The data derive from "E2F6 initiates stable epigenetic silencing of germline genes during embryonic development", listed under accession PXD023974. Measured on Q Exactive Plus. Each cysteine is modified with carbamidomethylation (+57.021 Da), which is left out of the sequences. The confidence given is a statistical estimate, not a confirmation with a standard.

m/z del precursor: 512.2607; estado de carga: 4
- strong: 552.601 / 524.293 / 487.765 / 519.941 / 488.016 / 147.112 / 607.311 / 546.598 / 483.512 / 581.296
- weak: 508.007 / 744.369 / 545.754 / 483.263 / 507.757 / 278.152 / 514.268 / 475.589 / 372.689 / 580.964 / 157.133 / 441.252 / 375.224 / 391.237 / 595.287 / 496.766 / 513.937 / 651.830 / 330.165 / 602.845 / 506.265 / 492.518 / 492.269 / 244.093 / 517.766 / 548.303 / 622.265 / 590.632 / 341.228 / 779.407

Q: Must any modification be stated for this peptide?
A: Yes, phosphorylation on S5.

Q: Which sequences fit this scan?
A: ALRNS(+79.97)PKNEVLHTDIMK - 99%

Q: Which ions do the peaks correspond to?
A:
y(1): 147.11
y(2): 278.15
y(3): 391.24
y(4): 506.27
y(5): 607.31
y(6): 744.37
y(6)^2+: 372.69
y(12)^3+: 475.59
b(3): 341.23
b(5): 622.27
b(9)^2+: 545.75
b(10)^2+: 595.29
b(11)^2+: 651.83
b(14)^3+: 552.60
b(5)-H3PO4: 524.29
b(7)-H3PO4^2+: 375.22
b(9)-H3PO4^2+: 496.77
b(11)-H3PO4^2+: 602.85
b(14)-H3PO4^2+: 779.41
a(2): 157.13
precursor-H3PO4^4+: 487.77
precursor-H2O^4+: 507.76
precursor-NH3^4+: 508.01
int(NE): 244.09
int(TDI): 330.17
precursor-H3PO4^4+ isotope: 488.02

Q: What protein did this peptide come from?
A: BRD4-interacting chromatin-remodeling complex-associated protein-like (Bicral, Q8CHH5), residues 972 to 988.

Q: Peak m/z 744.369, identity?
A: m/z: 744.369 | Ion: y(6) | Description: the last 6 residues (HTDIMK), charge 1+

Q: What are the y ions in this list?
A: y1, y2, y3, y4, y5, y6 and y12.

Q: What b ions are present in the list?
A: b3, b5, b9, b10, b11 and b14.